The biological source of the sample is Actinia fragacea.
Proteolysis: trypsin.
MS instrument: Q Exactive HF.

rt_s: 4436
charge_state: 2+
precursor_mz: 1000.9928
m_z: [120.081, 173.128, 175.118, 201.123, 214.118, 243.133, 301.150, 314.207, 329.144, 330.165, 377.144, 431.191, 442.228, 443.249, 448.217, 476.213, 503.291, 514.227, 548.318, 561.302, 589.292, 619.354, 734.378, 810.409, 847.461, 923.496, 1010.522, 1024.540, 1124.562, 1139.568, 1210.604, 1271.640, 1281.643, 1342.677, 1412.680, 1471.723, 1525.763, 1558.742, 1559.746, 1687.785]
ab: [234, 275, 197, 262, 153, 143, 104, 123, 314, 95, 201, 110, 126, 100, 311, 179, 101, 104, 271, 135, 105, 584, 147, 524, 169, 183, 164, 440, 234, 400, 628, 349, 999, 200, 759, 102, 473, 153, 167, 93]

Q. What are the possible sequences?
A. FDGGVLMAADTLGSYGSLAR 99%

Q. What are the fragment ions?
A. {"y1": 175.12, "y5": 503.29, "y8": 810.41, "y9": 923.50, "y10": 1024.54, "y11": 1139.57, "y12": 1210.60, "y13": 1281.64, "y14": 1412.68, "y15": 1525.76, "b4": 377.14, "b5": 476.21, "b6": 589.29, "a5": 448.22, "a6": 561.30, "int SL-CO": 173.13, "int SL": 201.12, "int GGV": 214.12, "int DGGV": 329.14, "int DTL": 330.17, "F immonium": 120.08}

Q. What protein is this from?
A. Proteasome subunit beta (LOC116306406, A0A6P8J431, Actinia tenebrosa), residues 59 to 78.

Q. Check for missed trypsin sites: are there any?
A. No missed cleavages.

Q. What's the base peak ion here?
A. m/z 1281.643 represents y13, namely the last 13 residues (AADTLGSYGSLAR), charge 1+.

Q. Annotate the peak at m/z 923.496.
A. m/z 923.496 represents y9, namely the last 9 residues (LGSYGSLAR), charge 1+.